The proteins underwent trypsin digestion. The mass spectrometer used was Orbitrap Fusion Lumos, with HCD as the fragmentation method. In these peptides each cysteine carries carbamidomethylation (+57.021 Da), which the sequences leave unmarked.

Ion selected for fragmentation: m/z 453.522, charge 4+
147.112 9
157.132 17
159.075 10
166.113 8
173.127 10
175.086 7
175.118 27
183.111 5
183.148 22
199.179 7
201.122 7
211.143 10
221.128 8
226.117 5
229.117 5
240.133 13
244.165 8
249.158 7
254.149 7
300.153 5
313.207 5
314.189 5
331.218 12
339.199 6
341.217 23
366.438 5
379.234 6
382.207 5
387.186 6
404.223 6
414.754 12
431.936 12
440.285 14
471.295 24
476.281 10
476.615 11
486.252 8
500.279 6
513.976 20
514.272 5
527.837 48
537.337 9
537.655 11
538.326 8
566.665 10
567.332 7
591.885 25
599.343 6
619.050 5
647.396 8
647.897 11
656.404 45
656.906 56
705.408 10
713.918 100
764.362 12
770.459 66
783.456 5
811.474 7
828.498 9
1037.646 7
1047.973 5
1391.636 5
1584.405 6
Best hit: ISALDEKLLALLAERR, almost certain
PTMs: none
Chemical formula: C80H143N23O24
Calculated monoisotopic mass: 1810.0676 Da
Explained intensity: 72%
Backbone bonds with an ion: 12 of 15
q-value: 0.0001
Observed mass: 1810.059 Da
Order not shown by the fragments: L11-E14
Fragment assignments:
147.112 9 ?
157.132 17 ?
159.075 10 internal SA
166.113 8 y2++
173.127 10 a2
175.086 7 ?
175.118 27 y1
183.111 5 b2-H2O
183.148 22 ?
199.179 7 ?
201.122 7 b2
211.143 10 ?
221.128 8 ?
226.117 5 ?
229.117 5 internal LD
240.133 13 ?
244.165 8 a3
249.158 7 ?
254.149 7 b3-H2O
300.153 5 internal ALD
313.207 5 y2-H2O
314.189 5 y2-NH3
331.218 12 y2
339.199 6 ?
341.217 23 ?
366.438 5 ?
379.234 6 y6++
382.207 5 ?
387.186 6 internal SALD
404.223 6 ?
414.754 12 y7++
431.936 12 ?
440.285 14 ?
471.295 24 y8++
476.281 10 y12+++
476.615 11 y12+++ 13C
486.252 8 internal LDEK
500.279 6 ?
513.976 20 y13+++
514.272 5 y4-NH3
527.837 48 y9++
537.337 9 ?
537.655 11 y14+++
538.326 8 ?
566.665 10 y15+++
567.332 7 ?
591.885 25 y10++
599.343 6 ?
619.050 5 ?
647.396 8 y11-H2O++
647.897 11 y11-NH3++
656.404 45 y11++
656.906 56 y11++ 13C
705.408 10 y12-NH3++
713.918 100 y12++
764.362 12 ?
770.459 66 y13++
783.456 5 ?
811.474 7 y7-NH3
828.498 9 y7
1037.646 7 y9-NH3
1047.973 5 ?
1391.636 5 ?
1584.405 6 ?